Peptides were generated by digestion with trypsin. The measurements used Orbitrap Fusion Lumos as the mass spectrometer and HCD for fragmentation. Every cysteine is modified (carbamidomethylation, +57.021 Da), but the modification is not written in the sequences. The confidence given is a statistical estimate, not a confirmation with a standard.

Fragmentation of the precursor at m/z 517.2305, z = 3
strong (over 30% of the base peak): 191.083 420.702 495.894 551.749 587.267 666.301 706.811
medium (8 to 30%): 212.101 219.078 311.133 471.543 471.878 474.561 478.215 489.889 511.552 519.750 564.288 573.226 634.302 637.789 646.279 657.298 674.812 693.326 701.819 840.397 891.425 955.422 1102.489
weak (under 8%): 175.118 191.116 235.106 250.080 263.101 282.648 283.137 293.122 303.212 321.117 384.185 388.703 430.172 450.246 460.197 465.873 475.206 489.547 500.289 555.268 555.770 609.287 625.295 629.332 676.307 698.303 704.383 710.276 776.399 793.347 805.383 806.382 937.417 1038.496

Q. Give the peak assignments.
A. 495.894 (parent-CH4SO^3+); 666.301 (y11^2+); 551.749 (y8^2+); 191.083 (a2); 587.267 (y9^2+); 420.702 (y6^2+); 701.819 (y12^2+); 955.422 (y7); 511.552 (parent-NH3^3+); 219.078 (b2); 564.288 (y4); 693.326 (y5); 478.215 (y7^2+); 840.397 (y6); 1102.489 (y8); 646.279 (b7-CH4SO); 634.302 (y11-CH4SO^2+); 637.789 (y10^2+); 212.101 (b3-CH4SO); 519.750 (y8-CH4SO^2+); 657.298 (y11-H2O^2+); 891.425 (y7-CH4SO); 388.703 (y6-CH4SO^2+); 175.118 (y1); 263.101 (internal FD); 282.648 (y4^2+); 500.289 (y4-CH4SO); 1038.496 (y8-CH4SO); 776.399 (y6-CH4SO); 629.332 (y5-CH4SO); 450.246 (y3); 676.307 (y5-NH3); 384.185 (b5-CH4SO); 555.770 (y9-CH4SO^2+ isotope); 430.172 (b5-H2O); 303.212 (y2); 555.268 (y9-CH4SO^2+); 710.276 (b7); 793.347 (b8-CH4SO); 937.417 (y7-H2O); 235.106 (internal FD-CO)

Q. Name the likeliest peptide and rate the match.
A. M(+15.99)AGTAFDFENM(+15.99)KR
Estimated probability: 99%
Lower-ranked matches: none found

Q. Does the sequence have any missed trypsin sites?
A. The missed-cleavage count is 1, with no cut after K12.